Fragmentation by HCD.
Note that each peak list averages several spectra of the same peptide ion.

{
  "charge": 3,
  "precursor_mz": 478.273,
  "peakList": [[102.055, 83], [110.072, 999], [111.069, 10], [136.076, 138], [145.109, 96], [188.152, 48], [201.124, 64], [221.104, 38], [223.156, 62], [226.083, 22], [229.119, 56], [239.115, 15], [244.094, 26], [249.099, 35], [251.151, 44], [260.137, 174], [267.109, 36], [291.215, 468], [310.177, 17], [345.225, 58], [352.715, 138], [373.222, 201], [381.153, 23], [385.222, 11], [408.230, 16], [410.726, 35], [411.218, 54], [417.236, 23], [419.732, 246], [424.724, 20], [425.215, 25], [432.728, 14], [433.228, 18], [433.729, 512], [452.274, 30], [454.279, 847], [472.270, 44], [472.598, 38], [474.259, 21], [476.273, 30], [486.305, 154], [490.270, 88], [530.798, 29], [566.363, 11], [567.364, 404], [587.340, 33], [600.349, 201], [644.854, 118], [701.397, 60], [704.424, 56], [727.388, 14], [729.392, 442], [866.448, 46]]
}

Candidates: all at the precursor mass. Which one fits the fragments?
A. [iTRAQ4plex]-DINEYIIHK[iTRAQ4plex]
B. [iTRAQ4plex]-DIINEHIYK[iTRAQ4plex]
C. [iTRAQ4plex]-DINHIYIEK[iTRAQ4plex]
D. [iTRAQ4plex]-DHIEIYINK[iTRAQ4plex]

B

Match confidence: 0.99
Interpreted peaks: 291.215: y1, 454.279: y2, 567.364: y3, 704.424: y4, 352.715: y4^2, 417.236: y5^2, 474.259: y6^2, 530.798: y7^2, 587.340: y8^2, 260.137: b1, 373.222: b2, 486.305: b3, 600.349: b4, 729.392: b5, 866.448: b6, 433.729: b6^2, 490.270: b7^2, 408.230: y5-H2O^2, 424.724: b6-H2O^2, 425.215: b6-NH3^2, 345.225: a2, 701.397: a5, 472.270: precursor-H2O^3, 472.598: precursor-NH3^3, 223.156: HI-CO internal, 226.083: NE-H2O internal, 239.115: EH-CO internal, 244.094: NE internal, 249.099: EH-H2O internal, 251.151: HI internal, 267.109: EH internal, 381.153: NEH internal, 102.055: Imm-E, 110.072: Imm-H, 136.076: Imm-Y, 145.109: tag ion